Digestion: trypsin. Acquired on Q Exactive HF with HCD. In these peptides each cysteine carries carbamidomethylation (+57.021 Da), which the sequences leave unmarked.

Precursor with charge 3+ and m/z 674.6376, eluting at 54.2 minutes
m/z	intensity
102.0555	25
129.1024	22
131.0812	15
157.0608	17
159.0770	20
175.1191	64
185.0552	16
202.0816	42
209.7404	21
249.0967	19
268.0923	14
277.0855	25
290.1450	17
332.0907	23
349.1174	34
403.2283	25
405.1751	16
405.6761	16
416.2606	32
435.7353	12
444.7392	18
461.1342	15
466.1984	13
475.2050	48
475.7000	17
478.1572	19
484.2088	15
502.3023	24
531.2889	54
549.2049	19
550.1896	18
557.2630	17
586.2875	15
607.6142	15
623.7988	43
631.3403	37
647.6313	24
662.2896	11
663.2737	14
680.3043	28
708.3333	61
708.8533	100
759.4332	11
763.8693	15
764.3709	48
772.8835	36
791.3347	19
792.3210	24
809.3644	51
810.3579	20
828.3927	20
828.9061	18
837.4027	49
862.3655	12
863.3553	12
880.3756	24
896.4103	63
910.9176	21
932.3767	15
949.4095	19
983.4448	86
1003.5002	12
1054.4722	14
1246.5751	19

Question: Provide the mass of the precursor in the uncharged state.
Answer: The m/z less the proton mass (1.00728), all multiplied by 3, is 2020.891 Da.

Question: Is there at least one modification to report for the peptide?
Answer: Yes, this peptide carries oxidation on M3.

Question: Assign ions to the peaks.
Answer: y1 +R 175.1191, y2 +D 290.1450, y3 +I 403.2283, y4 +V 502.3023, y5 +E 631.3403, y6 +K 759.4332, y7++ +E 444.7392, y8 +D 1003.5002, y10 +NE 1246.5751, y10++ 623.7988, y12++ +GI 708.8533, y13++ +Q 772.8835, y14++ +E 837.4027, y15++ +M[Oxidation] 910.9176, y15+++ 607.6142, b2 +SN 202.0816, b3 +M[Oxidation] 349.1174, b4 +E 478.1572, b14++ 810.3579, y7-H2O++ 435.7353, y13-H2O++ 763.8693, y13-NH3++ 764.3709, y14-H2O++ 828.3927, b2-NH3 185.0552, b3-NH3 332.0907, b4-NH3 461.1342, int(M[Oxidation]E) 277.0855, imm. E 102.0555

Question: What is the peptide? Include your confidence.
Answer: {"SNM[Oxidation]EQGINEDEKEVIDR": "90%"}